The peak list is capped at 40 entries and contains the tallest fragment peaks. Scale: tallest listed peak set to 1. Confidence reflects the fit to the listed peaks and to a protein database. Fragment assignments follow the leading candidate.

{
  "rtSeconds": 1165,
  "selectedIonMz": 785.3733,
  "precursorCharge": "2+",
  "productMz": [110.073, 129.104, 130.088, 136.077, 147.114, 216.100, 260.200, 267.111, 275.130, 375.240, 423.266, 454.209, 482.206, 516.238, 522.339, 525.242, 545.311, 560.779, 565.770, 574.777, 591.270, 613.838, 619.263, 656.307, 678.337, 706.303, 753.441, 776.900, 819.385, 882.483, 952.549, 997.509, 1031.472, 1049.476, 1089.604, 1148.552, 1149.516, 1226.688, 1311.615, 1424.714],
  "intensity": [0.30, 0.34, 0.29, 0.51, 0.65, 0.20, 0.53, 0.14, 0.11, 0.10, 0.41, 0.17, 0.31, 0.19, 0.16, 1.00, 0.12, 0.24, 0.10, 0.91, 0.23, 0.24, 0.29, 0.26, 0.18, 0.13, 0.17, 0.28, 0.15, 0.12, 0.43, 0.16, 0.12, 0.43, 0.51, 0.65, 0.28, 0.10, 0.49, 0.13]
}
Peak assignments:
375.240 y3 +SLR
753.441 y6 +HQL
882.483 y7 +E
997.509 y8 +N(+0.98)
110.073 imm H
Top candidate: VDNDEN(+0.98)EHQLSLR
Confidence: 0.65
Alternatives: something else, 0.35

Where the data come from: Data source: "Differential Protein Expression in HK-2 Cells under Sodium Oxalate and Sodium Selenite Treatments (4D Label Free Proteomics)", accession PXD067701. Sample species: Homo sapiens. The sample: strain: HK-2; material: cells; treatment: sodium oxalate. Protease for the digest: trypsin. Setup: Q Exactive, HCD.